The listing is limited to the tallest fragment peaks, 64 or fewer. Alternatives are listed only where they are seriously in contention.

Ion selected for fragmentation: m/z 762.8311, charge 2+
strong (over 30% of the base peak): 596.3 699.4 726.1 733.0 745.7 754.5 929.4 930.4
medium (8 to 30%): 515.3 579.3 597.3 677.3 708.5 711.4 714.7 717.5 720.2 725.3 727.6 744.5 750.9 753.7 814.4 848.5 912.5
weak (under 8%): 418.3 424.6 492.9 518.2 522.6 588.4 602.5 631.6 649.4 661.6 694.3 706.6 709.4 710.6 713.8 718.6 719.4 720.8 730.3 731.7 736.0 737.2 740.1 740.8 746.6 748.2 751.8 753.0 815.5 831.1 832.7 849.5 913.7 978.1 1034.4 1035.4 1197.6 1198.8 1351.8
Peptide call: (+57.02)-NRYWHDNC(+57.02)FR [low]
Peak assignments: 596.3 = y4 | 711.4 = y5 | 848.5 = y6 | 1034.4 = y7 | 1197.6 = y8 | 677.3 = b4 | 814.4 = b5 | 929.4 = b6 | 579.3 = y4-NH3 | 694.3 = y5-NH3 | 912.5 = b6-NH3 | 649.4 = a4 | 753.7 = p-H2O^2 | 597.3 = y4 isotope | 815.5 = b5 isotope | 849.5 = y6 isotope | 930.4 = b6 isotope | 1035.4 = y7 isotope

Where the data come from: Sampled organism(s): Mus musculus. Sample details: strain: C57BL/6J; material: soleus muscle; treatment: hypergravity. Digest: trypsin. Data were collected on LTQ Orbitrap Elite. MS2 resolution: low (0.5 m/z tolerance).